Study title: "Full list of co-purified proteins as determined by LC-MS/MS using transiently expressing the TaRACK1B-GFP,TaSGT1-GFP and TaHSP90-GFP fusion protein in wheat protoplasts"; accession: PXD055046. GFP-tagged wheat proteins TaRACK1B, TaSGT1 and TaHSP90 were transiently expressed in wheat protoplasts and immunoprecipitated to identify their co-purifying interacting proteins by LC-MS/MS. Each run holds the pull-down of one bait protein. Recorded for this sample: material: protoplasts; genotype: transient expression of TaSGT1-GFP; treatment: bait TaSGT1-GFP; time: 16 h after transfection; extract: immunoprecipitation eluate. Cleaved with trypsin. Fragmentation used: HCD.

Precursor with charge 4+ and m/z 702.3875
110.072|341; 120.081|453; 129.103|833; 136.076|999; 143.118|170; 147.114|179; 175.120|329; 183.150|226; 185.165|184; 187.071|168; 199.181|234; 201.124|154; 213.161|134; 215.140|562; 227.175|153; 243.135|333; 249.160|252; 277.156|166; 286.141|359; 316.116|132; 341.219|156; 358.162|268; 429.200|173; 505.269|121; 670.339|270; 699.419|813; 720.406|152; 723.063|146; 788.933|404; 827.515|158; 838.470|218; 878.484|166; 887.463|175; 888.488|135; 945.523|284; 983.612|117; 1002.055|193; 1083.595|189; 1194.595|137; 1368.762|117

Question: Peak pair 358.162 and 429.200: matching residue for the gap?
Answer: Observed 71.038, residue mass 71.037, matched to alanine (A).

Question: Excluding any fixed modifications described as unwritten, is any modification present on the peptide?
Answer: No, nothing to report.

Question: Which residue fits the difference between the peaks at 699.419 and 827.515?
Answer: A difference of 128.096 is observed; it matches lysine (K), residue mass 128.095.

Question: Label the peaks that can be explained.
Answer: y1 (175.120) | y7 (699.419) | y8 (827.515) | y10 (983.612) | y14 (1368.762) | y15(2+) (720.406) | y16(2+) (788.933) | y17(2+) (838.470) | y19(2+) (945.523) | y20(2+) (1002.055) | y21(2+) (1083.595) | b2 (243.135) | b3 (358.162) | b4 (429.200) | a2 (215.140) | internal-VL-28 (185.165) | internal-DA (187.071) | internal-VL (213.161) | internal-LY-28 (249.160) | internal-LY (277.156) | internal-DAV (286.141) | internal-EDA (316.116) | internal-LYID (505.269) | imm. H (110.072) | imm. Y (136.076)

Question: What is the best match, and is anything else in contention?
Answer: LEDAVLYIDVVHANAAEGVKPLVGSAR
Estimated probability: 0.90
Competing matches: -

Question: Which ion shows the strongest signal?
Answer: m/z 136.076 corresponds to imm. Y, i.e. the immonium ion of tyrosine.

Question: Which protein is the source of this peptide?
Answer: C2 domain-containing protein (CFC21_055912, A0A9R1GG24), residues 69 to 95; it is shared, with other genes numbering 2.

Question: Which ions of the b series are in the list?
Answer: b2, b3 and b4.

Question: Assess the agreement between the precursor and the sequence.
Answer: The error is +6.5 ppm, given a calculated m/z of 702.3829.